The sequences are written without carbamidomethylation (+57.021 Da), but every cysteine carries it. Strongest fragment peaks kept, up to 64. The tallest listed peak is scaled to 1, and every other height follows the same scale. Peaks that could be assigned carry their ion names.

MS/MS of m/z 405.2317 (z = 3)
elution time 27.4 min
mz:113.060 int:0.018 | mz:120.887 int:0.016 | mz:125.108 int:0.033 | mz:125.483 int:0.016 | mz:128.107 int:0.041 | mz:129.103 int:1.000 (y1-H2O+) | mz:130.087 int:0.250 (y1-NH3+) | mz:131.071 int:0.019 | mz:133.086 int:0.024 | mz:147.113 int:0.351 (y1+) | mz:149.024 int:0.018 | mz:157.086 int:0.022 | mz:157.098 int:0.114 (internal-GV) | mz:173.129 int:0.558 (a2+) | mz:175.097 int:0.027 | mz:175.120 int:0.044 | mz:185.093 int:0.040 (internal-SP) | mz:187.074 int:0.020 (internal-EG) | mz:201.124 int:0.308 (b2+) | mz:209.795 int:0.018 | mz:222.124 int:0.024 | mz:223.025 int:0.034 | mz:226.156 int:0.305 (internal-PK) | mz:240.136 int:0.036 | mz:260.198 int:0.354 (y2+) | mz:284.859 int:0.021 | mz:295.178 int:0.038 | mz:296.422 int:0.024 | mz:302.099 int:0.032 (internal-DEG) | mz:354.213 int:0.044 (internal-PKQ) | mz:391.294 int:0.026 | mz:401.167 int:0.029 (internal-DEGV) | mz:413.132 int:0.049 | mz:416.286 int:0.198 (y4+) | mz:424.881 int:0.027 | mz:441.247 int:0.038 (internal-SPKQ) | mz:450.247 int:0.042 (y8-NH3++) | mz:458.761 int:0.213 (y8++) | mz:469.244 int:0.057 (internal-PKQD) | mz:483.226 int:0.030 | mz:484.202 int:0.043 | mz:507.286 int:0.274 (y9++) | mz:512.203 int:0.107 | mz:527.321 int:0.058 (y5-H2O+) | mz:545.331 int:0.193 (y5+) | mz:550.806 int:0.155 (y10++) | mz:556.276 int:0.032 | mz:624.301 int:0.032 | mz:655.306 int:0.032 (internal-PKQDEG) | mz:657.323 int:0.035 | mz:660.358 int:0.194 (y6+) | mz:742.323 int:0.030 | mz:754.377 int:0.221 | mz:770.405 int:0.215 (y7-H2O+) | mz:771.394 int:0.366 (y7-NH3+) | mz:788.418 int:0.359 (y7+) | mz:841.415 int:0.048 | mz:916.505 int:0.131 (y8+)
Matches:
1) ISPKQDEGVLK, 99%
Monoisotopic mass: 1212.6714 Da; Mass error: +1.5 ppm; Intensity explained: 84%; Cleavages seen: 9 of 10; Protein: Peptidyl-prolyl cis-trans isomerase FKBP4 (FKBP4, Q02790); Species: Homo sapiens; Observed mass: 1212.673 Da

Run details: Sampled organism(s): Homo sapiens. Fragmented using HCD.